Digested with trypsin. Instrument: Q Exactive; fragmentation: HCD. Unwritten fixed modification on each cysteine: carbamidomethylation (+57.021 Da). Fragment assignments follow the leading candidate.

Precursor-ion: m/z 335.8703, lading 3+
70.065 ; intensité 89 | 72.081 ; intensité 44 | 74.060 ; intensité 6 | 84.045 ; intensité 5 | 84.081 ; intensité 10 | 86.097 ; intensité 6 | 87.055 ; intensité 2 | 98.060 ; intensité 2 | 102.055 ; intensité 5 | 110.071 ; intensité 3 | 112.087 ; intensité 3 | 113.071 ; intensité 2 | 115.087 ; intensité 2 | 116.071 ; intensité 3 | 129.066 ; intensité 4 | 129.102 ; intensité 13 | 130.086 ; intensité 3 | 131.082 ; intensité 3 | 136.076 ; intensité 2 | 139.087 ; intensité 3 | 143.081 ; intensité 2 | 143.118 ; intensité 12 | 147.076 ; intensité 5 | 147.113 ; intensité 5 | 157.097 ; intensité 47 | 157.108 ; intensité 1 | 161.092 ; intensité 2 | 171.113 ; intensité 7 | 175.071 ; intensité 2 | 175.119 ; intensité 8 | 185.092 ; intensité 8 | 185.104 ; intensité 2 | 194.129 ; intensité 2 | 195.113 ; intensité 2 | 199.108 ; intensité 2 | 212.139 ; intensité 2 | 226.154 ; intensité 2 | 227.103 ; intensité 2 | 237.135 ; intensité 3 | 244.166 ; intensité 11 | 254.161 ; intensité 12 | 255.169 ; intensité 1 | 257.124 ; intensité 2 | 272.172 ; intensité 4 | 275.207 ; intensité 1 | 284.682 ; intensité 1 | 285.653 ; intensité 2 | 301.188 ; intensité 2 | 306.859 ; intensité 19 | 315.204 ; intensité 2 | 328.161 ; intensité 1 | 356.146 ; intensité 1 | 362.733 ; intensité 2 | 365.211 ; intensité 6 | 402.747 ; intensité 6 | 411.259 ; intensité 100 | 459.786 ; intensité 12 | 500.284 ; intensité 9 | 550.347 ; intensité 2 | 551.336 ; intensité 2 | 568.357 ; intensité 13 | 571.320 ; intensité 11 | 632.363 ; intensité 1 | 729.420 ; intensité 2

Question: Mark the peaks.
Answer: 175.119 is y1+, 272.172 is y2+, 568.357 is y5+, 284.682 is y5++, 362.733 is y6++, 411.259 is y7++, 459.786 is y8++, 306.859 is y8+++, 185.092 is b2+, 157.108 is y1-H2O+, 254.161 is y2-H2O+, 551.336 is y5-NH3+, 402.747 is y7-NH3++, 157.097 is a2+, 195.113 is int PP, 226.154 is int KP, 550.347 is int PRPAK, 70.065 is imm P, 84.081 is imm K-NH3, 112.087 is imm R-NH3

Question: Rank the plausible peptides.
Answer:
  SPPRPAKPR, high, 95%